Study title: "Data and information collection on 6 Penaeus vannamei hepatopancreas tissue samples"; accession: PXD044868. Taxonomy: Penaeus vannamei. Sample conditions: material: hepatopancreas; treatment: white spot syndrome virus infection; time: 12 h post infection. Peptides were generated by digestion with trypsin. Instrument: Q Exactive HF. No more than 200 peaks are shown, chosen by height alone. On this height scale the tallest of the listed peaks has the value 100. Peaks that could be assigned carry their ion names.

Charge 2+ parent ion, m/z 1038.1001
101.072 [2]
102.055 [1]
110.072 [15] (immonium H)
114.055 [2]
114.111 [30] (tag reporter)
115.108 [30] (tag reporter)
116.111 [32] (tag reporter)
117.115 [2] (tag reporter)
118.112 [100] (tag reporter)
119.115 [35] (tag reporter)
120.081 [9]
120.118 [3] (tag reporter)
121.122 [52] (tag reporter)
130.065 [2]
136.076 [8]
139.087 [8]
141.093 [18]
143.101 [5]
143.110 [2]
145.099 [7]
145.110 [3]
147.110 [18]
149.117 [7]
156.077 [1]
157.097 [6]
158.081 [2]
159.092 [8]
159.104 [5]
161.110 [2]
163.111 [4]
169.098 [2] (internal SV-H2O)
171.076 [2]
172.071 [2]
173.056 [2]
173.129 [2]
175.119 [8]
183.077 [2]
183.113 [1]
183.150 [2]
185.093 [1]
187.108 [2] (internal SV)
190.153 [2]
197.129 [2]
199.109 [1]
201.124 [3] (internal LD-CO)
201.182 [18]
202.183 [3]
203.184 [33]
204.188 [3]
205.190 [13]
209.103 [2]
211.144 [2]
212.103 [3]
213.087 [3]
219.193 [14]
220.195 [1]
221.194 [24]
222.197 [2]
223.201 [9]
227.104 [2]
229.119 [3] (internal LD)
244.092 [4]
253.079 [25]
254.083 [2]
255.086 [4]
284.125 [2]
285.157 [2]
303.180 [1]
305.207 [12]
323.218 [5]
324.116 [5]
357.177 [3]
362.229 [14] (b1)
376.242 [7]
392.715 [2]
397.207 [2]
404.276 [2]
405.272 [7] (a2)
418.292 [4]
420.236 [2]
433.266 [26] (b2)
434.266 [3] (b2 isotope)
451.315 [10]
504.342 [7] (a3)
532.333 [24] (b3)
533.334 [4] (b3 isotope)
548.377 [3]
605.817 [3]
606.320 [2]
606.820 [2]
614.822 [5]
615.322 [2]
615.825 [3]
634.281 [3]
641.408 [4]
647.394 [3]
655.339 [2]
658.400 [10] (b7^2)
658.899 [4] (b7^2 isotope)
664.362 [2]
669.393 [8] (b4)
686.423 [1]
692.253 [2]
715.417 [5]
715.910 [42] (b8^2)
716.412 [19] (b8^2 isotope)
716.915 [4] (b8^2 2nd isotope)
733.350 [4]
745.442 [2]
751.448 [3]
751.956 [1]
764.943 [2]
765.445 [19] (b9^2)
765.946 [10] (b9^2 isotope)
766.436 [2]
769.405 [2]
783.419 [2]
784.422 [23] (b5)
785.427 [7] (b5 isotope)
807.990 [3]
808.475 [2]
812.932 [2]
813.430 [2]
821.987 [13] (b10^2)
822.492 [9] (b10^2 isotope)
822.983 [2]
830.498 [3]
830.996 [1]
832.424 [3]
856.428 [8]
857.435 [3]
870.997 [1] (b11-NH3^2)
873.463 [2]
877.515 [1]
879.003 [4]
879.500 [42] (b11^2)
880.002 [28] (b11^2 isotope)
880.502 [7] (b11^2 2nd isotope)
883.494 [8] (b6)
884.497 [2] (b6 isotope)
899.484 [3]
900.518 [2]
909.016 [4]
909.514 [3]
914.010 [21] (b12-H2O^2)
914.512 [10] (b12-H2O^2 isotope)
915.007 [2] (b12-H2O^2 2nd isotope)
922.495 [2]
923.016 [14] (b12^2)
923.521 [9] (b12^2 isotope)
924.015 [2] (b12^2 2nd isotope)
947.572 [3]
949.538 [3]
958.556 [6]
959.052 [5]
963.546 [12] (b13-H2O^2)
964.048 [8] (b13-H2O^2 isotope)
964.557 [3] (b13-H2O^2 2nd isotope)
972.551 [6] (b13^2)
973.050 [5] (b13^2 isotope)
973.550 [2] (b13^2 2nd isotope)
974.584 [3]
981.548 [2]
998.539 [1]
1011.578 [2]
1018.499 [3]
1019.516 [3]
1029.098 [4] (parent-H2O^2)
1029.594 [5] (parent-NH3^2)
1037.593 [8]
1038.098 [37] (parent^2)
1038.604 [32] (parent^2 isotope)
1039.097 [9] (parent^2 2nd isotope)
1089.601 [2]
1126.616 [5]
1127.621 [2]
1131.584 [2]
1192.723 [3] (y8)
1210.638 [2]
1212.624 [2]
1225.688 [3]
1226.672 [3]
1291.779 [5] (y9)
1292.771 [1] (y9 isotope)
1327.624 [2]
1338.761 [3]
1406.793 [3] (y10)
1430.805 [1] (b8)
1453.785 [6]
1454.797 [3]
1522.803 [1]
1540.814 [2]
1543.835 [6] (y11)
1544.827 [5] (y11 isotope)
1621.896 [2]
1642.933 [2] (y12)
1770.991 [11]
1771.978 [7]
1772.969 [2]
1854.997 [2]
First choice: [iTRAQ8plex]-GAVHDVK[iTRAQ8plex]DVLDSVL
Reliability: 99%
Molecular formula: C78[13C]14H155N23[15N]2O28 | Source protein: Dermcidin (DCD, P81605) | Protein positions: 97-110 | Neutral mass: 2074.186 Da | Stretches of unproven order: none